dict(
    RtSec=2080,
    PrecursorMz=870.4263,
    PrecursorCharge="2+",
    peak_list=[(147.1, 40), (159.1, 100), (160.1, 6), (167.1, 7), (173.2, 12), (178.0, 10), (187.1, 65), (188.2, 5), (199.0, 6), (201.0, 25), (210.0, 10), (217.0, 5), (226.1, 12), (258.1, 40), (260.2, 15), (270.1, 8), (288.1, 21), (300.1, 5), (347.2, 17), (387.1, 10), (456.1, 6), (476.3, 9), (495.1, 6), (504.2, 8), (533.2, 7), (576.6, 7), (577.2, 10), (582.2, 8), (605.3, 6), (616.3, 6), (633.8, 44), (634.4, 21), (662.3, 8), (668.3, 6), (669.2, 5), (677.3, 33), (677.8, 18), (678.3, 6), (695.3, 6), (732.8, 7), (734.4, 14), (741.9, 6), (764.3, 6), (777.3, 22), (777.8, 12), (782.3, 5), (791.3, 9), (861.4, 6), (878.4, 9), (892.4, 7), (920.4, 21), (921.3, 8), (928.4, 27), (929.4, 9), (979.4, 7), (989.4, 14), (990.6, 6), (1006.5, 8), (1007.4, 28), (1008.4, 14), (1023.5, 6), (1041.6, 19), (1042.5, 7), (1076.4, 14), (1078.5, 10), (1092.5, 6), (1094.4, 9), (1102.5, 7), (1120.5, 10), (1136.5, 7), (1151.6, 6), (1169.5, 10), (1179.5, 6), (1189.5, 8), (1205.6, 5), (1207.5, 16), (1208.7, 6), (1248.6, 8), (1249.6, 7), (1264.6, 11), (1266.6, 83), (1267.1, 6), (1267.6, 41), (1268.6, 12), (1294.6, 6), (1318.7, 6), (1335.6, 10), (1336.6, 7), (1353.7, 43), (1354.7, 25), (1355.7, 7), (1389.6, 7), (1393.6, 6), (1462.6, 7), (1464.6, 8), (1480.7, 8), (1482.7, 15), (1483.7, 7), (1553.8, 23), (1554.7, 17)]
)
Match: SVAESPQLH(cam)EEESLK (prob. 0.55) / SVAESPQLHEEE(cam)SLK (prob. 0.10) / SVAESPQLHEE(cam)ESLK (prob. 0.05)
The peaks do not settle the modification site.
Peak identities (top candidate): y1 (147.1); a2 (159.1); b2 (187.1); b3 (258.1); y2 (260.2); y3 (347.2); b4 (387.1); b5-H2O (456.1); y4 (476.3); y5 (605.3); y10²⁺ (633.8); y11²⁺ (677.3); y6 (734.4); y12²⁺ (741.9); y13²⁺ (777.3); prec-H2O²⁺ (861.4); y7 (928.4); y7+i (929.4); b9-NH3 (989.4); b9-NH3+i (990.6); b9 (1006.5); y8-H2O (1023.5); y8 (1041.6); y8+i (1042.5); y9-H2O (1151.6); y9 (1169.5); y10-H2O (1248.6); b11 (1264.6); y10 (1266.6); y11-H2O (1335.6); y11 (1353.7); y11+i (1354.7); b12 (1393.6); b13-H2O (1462.6); y12-H2O (1464.6); b13 (1480.7); y12 (1482.7); y12+i (1483.7); y13 (1553.8); y13+i (1554.7)

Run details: Protein digestion was performed with trypsin. Peptide fragmentation: HCD. MS2 resolution: low (0.5 m/z tolerance).